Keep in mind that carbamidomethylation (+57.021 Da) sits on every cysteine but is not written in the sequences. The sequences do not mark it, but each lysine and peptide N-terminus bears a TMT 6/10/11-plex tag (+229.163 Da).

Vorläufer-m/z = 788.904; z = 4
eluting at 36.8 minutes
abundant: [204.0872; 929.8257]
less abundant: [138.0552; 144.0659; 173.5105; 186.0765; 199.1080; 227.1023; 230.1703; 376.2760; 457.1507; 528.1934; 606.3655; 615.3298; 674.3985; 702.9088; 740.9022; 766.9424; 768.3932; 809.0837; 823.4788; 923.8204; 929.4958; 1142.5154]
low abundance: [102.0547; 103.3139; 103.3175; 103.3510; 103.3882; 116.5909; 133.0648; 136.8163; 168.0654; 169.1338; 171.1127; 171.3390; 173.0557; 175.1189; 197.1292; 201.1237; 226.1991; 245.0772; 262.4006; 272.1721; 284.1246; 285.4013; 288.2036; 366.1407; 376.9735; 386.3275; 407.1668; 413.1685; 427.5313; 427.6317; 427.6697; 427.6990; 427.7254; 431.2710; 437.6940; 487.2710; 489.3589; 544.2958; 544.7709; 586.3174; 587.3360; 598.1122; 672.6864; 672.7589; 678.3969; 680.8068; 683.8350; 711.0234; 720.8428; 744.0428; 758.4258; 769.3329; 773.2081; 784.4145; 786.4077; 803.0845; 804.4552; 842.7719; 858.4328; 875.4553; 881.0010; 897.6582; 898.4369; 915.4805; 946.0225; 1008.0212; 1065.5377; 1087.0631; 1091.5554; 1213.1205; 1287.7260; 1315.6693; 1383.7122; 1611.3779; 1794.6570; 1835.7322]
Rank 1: GEAGAPGEEDIQGPTKADTEK plus O-linked sugar of composition HexNAc1Hex1 (+365.132 Da), site not determined (prob. 0.90)
Measured neutral mass: 3151.587 Da
Matched peaks: 102.0547 = immonium E | 138.0552 = HexNAc fragment | 144.0659 = HexNAc fragment | 168.0654 = HexNAc-2H2O | 171.1127 = internal-PT-CO | 186.0765 = HexNAc-H2O | 199.1080 = internal-PT | 204.0872 = HexNAc | 230.1703 = intact tag | 245.0772 = internal-ED | 284.1246 = internal-PGE | 366.1407 = HexHexNAc | 376.2760 = y1 | 413.1685 = internal-PGEE | 487.2710 = b3 | 528.1934 = internal-PGEED | 544.2958 = b4 | 587.3360 = a5 | 606.3655 = y3 | 615.3298 = b5 | 674.3985 = y8++ | 702.9088 = y9++ | 758.4258 = y10-NH3++ | 766.9424 = y10++ | 823.4788 = y11++ | 881.0010 = y12++ | 929.8257 = Y0+++ | 1087.0631 = y16++ | 1091.5554 = b18++ | 1142.5154 = b10

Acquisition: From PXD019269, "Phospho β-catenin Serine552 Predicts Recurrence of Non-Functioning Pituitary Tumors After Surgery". Sample: Homo sapiens. Experimental condition: material: pituitary tumour tissue; clinical group: non-functioning pituitary tumour; extract: TiO2 phosphopeptide enrichment; tmt channels: non-invasive/non-recurrent (126), invasive (127, 129), recurrent (130); fraction: bRPLC fraction 6. Enzyme used for proteolysis: trypsin. Fragmentation: HCD; instrument: LTQ Orbitrap.